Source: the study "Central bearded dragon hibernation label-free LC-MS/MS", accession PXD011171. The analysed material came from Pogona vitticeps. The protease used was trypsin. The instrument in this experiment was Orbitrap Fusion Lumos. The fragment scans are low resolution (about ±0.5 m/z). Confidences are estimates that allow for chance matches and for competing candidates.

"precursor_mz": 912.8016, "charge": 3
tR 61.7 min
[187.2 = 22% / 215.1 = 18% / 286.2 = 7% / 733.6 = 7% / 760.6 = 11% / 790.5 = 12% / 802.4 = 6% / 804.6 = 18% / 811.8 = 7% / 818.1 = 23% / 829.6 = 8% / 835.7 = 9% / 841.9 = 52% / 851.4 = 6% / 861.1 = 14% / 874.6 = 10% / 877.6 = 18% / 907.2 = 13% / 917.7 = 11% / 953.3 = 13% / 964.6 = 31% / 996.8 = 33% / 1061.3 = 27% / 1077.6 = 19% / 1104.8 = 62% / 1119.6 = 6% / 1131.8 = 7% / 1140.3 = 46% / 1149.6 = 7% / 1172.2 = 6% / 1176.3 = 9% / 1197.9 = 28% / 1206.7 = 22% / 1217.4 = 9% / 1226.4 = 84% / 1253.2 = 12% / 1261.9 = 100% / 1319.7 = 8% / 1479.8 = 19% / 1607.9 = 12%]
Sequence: DVAGDASESALLKC(+57.02)IELSSGSVKLMR
Conf.: almost certain, 99%
Elemental formula: C114H198N32O41S2; Precursor error: -0.1 ppm; Matched intensity: 91%; Cleavages seen: 20 of 25; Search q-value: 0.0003; Protein: Sodium/potassium-transporting ATPase subunit alpha (ATP1A3, A0ABM5ETC5); Protein positions: 450-475; Protein's organism: Pogona vitticeps; Order not shown by the fragments: S21-R26
Ions assigned: {"a2": 187.2, "b2": 215.1, "b3": 286.2, "y6": 733.6, "y21 3+": 760.6, "y7": 790.5, "y14 2+": 804.6, "y23 3+": 818.1, "y24-H2O 3+ or y24-NH3 3+": 835.7, "y24 3+": 841.9, "y15 2+": 861.1, "y25 3+": 874.6, "y8": 877.6, "parent-H2O 3+": 907.2, "y16 2+": 917.7, "y17 2+": 953.3, "y9": 964.6, "y18 2+": 996.8, "y19 2+": 1061.3, "y10": 1077.6, "y20 2+": 1104.8, "y21-NH3 2+": 1131.8, "y21 2+": 1140.3, "y22 2+": 1197.9, "y11": 1206.7, "y23 2+": 1226.4, "y24 2+": 1261.9, "y12": 1319.7, "y13": 1479.8, "y14": 1607.9}